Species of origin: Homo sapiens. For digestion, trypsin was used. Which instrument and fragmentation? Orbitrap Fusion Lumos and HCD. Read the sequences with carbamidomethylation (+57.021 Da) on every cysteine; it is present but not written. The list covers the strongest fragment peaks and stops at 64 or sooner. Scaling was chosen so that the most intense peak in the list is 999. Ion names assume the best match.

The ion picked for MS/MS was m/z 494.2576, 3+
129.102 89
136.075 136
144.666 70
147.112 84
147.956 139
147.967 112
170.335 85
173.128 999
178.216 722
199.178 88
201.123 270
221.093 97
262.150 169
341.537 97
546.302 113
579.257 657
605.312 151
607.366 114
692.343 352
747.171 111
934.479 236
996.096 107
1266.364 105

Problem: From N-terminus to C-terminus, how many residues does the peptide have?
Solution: 12 residues in total.

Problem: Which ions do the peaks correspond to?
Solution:
| m/z | ion |
|---|---|
| 173.128 | a2 |
| 201.123 | b2 |
| 262.150 | y2 |
| 579.257 | y5 |
| 605.312 | y9++ |
| 692.343 | y6 |
| 934.479 | y7 |

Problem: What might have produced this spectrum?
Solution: SLAFQK[+114.0429]LGMESR
How sure: 0.99

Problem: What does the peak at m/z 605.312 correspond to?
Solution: At m/z 605.312 the ion is y9++, which denotes the last 9 residues (FQKLGMESR), charge 2+.

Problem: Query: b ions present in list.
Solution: b2.